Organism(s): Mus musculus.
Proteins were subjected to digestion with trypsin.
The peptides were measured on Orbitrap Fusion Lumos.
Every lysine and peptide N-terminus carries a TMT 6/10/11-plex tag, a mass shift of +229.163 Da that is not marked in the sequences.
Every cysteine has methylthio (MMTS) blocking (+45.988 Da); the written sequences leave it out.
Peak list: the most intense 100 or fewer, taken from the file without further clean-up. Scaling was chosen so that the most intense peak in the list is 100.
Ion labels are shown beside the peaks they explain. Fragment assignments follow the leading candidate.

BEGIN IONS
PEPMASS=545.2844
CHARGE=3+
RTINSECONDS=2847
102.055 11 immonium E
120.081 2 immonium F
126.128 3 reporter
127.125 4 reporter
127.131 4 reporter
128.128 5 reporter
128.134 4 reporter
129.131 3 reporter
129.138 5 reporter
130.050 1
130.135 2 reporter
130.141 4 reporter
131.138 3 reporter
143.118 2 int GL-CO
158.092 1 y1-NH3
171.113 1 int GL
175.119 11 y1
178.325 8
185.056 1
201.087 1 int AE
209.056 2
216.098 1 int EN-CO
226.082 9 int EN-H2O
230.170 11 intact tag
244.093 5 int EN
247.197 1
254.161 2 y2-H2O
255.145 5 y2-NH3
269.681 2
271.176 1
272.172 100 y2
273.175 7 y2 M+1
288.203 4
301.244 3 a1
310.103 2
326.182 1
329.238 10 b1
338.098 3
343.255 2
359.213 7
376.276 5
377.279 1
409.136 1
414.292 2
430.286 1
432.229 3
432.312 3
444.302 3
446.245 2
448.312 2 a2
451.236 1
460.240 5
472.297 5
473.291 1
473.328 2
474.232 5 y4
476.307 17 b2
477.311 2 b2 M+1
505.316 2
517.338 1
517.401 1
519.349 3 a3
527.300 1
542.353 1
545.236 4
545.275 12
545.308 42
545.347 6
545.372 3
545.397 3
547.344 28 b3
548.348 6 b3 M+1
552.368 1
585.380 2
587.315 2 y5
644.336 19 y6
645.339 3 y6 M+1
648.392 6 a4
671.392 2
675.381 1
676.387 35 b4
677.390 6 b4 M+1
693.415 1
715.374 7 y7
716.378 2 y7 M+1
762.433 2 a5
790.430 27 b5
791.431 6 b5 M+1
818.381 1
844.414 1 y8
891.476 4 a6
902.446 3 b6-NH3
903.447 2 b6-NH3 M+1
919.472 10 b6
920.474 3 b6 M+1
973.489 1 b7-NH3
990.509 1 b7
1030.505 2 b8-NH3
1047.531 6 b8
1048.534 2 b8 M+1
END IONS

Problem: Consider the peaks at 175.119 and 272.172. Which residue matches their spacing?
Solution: Here the gap is 97.053, a match for proline (P) with its residue mass of 97.053.

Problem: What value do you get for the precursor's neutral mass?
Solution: 1632.831 Da. Working: subtract the proton mass 1.00728 from the m/z, then multiply by 3.

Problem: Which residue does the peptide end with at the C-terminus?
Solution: It is arginine (R).

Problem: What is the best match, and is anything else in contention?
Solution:
- VFAENQ(deam)AGLSDPR, probability 0.99

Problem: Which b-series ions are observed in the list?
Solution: b1, b2, b3, b4, b5, b6, b7 and b8.

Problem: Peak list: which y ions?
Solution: y1, y2, y4, y5, y6, y7 and y8.

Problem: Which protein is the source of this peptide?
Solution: Titin (Ttn, A2ASS6), residues 28236 to 28248.